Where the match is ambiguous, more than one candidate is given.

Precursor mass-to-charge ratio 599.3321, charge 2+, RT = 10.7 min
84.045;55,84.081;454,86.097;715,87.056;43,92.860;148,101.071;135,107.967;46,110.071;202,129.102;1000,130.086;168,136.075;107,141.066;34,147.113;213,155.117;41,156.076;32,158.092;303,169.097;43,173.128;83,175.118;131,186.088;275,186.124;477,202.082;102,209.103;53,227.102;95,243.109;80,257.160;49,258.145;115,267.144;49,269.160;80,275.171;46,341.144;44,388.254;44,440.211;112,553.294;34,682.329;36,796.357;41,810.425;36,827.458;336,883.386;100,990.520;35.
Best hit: NAGKPENVLQK [0.99]
Molecular formula: C51H88N16O17
Bond coverage: 6 of 10
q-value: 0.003
Residues the ladder does not order: N1-A2, P5-V8
Ion assignments: immonium E-H2O = 84.05, immonium K-NH3 = 84.08, immonium L/I = 86.10, a1+ = 87.06, immonium Q = 101.07, y1-H2O+ = 129.10, y1-NH3+ = 130.09, y1+ = 147.11, a2+ = 158.09, b2+ = 186.09, b3+ = 243.11, y2-H2O+ = 257.16, y2-NH3+ = 258.15, y2+ = 275.17, int(PEN) = 341.14, y3+ = 388.25, int(PENV) = 440.21, int(PENVL) = 553.29, y7+ = 827.46

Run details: Urea lysis with sonication, reduction/alkylation, two-step trypsin digestion, high-pH reverse-phase fractionation pooled into four fractions; nanoLC (EASY-nLC 1000) C18 gradient, NSI, Q Exactive Plus data-dependent MS/MS (top 20). Sample conditions: organism: bioreactor microbial community (Methylocystis, Pseudoxanthomonas, Meiothermus); treatment: methane with selenate as electron acceptor. Digested with trypsin. These are HCD spectra acquired on Q Exactive Plus.